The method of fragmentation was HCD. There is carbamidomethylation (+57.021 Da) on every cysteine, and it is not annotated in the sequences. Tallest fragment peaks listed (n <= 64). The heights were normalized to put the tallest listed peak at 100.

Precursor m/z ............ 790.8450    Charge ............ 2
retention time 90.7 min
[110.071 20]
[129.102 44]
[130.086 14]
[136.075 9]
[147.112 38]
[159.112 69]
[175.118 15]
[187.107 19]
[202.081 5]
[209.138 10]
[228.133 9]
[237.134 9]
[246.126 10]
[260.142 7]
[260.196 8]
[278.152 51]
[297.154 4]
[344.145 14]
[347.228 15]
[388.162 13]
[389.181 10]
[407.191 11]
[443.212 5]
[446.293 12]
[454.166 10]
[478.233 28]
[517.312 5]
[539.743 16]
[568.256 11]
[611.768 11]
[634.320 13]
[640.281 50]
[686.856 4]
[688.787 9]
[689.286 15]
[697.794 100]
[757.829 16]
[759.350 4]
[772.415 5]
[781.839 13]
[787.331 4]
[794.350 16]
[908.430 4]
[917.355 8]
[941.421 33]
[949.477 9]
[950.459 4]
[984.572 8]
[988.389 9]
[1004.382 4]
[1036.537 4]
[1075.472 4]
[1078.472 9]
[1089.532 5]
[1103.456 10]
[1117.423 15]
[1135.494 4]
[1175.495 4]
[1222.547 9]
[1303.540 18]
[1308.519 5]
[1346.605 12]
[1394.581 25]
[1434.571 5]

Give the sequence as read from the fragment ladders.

The neutral mass of the precursor (m/z 790.8450, 2+) is 1579.675 Da.

The y series goes from the C-terminus, and its starting value is water plus a proton (19.018):
y1 147.112: +128.094 = K
y2 278.152: +131.040 = M
y3 407.191: +129.039 = E
y4 478.233: +71.042 = A
y(n) 634.320: +156.087 = a gap that fits R, or G + V (order open)
y(n) 794.350: +160.030 = C(+57.02)
y(n) 941.421: +147.071 = F
y(n) 1078.472: +137.051 = H
y(n) 1135.494: +57.022 = G
y(n) 1394.581: +259.087 = a gap that fits C(+57.02) + V, or M + Q (order open)
What is left from the last y ion to MH+: 186.10 = a gap that fits S + V (order open)

b ions in order from the N-terminus, measured from a proton (1.007):
b2 187.107: +186.100 = a gap that fits S + V (order open)
b(n) 787.331: +600.224 = a gap (residues unknown)
b(n) 1004.382: +217.051 = a gap that fits C(+57.02) + G (order open)
b(n) 1103.456: +99.074 = V
b(n) 1303.540: +200.084 = a gap that fits A + E (order open)
b(n) 1434.571: +131.031 = M
Gap between the last b ion and the whole peptide (MH+, less water): 128.10 = K

Between the cleavages of b 1004.382 and y 634.320, by the precursor mass: 57.01 = G

The steps fix [186.100][259.087]GHFCGVAEMK, where a mass stands for residues that they leave open.

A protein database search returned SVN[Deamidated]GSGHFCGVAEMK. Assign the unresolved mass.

186.100: SV, 186.100 by calculation
259.087: N[Deamidated]GS, 259.080 by calculation
Total: 1579.676 Da calculated, 1579.675 Da from the precursor.

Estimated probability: 0.99
Fragment matches: {"Imm-H": 110.071, "y1-H2O": 129.102, "y1-NH3": 130.086, "y1": 147.112, "a2": 159.112, "b2": 187.107, "internal-GSG": 202.081, "internal-GVA": 228.133, "y2-H2O": 260.142, "y2": 278.152, "internal-CGVA": 388.162, "y3-H2O": 389.181, "y3": 407.191, "y4": 478.233, "y9^2": 539.743, "y10^2": 568.256, "y11^2": 611.768, "y6": 634.320, "y13-H2O^2": 688.787, "y13-NH3^2": 689.286, "y13^2": 697.794, "parent-H2O^2": 781.839, "b8": 787.331, "y7": 794.350, "y8": 941.421, "b10": 1004.382, "y9": 1078.472, "b11": 1103.456, "y10": 1135.494, "b13": 1303.540, "y13": 1394.581, "b14": 1434.571}